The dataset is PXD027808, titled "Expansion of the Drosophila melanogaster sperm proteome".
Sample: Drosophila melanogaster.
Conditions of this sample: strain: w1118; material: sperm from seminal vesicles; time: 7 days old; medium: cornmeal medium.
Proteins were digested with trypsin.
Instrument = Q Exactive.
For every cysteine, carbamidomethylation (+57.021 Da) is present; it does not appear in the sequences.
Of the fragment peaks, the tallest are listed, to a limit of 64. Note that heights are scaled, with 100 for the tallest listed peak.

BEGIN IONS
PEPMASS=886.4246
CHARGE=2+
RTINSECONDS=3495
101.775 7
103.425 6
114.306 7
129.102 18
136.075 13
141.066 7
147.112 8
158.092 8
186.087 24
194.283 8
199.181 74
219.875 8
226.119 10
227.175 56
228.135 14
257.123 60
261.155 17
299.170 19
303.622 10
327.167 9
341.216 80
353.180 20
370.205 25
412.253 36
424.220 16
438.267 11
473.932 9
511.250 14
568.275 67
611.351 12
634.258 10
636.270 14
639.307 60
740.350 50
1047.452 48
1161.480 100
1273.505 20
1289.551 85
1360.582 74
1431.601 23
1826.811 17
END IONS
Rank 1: LLNAAQNCFTAGSYNK
Match confidence: 0.99
Competing matches: nothing close
Error: -0.7 ppm
Backbone bonds with an ion: 13 of 15
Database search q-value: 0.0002
Source protein: AT05261p (CG31652, Q58CJ1)
Organism: Drosophila melanogaster
Neutral mass: 1770.835 Da
Peak labels:
y10	1161.480
y11	1289.551
b3	341.216
a2	199.181
y12	1360.582
y5	568.275
int. NAA	257.123
y6	639.307
b2	227.175
y7	740.350
y9	1047.452
b4	412.253
int. LNAA	370.205
int. NA	186.087
int. LNA	299.170
y1-H2O	129.102
y2	261.155
y3	424.220
y4	511.250
y11-H2O^2	636.270
int. LN	228.135
Y immonium	136.075
b6	611.351
y1	147.112
int. NA-CO	158.092